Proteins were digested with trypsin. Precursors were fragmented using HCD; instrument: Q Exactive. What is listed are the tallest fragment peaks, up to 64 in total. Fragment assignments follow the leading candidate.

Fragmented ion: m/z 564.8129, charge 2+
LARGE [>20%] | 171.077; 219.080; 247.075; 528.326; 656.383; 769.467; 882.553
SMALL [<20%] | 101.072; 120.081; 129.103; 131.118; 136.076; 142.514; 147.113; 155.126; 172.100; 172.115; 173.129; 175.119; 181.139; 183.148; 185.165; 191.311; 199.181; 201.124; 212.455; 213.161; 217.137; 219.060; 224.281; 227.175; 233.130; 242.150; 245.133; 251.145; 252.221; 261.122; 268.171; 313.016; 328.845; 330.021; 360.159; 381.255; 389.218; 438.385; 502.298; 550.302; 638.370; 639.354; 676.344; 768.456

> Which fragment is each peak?
101.072 immonium Q
120.081 immonium F
173.129 int. IS-CO
181.139 y1
199.181 int. IL-CO
201.124 int. IS
217.137 int. MI-CO
219.080 a2
227.175 int. IL
242.150 int. LQ
245.133 int. MI
247.075 b2
251.145 y2-NH3
268.171 y2
360.159 b3
381.255 y3
389.218 int. LQF
528.326 y4
638.370 y5-H2O
639.354 y5-NH3
656.383 y5
769.467 y6
882.553 y7

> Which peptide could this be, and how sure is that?
DMILQFISR(+6.02)
Reliability: very strong
Other candidates: none found